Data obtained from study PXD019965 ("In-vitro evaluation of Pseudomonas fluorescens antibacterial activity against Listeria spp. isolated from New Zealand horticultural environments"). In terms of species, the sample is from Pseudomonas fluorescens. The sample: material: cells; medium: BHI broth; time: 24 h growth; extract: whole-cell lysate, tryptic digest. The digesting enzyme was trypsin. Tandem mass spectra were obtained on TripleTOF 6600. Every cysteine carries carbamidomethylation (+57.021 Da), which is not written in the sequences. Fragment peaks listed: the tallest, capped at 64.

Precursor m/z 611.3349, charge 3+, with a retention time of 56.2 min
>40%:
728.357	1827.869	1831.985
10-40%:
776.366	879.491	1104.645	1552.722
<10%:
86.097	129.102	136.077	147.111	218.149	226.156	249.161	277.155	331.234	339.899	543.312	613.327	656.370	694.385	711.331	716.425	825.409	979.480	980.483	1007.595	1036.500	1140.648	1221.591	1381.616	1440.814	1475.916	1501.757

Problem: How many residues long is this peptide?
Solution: 16 residues in total.

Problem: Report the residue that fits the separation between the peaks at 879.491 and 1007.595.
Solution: With a residue mass of 128.095, lysine (K) matches the gap of 128.104.

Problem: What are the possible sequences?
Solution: REVLDDPKYGSQILAK, near certain

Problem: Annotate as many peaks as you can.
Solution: 1831.99 p; 728.36 b6; 1104.65 y10; 879.49 y8; 613.33 b5; 716.43 y7; 129.10 y1-H2O; 136.08 imm. Y; 86.10 imm. L/I; 226.16 internal-PK; 711.33 b6-NH3; 1007.60 y9; 218.15 y2; 331.23 y3; 825.41 b7; 1501.76 b13; 147.11 y1

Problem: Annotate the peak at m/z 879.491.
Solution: The signal at m/z 879.491 corresponds to y8, namely the last 8 residues (YGSQILAK), charge 1+.

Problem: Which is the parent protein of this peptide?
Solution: Small ribosomal subunit protein uS7 (rpsG, C3K2Y0), residues 10 to 25.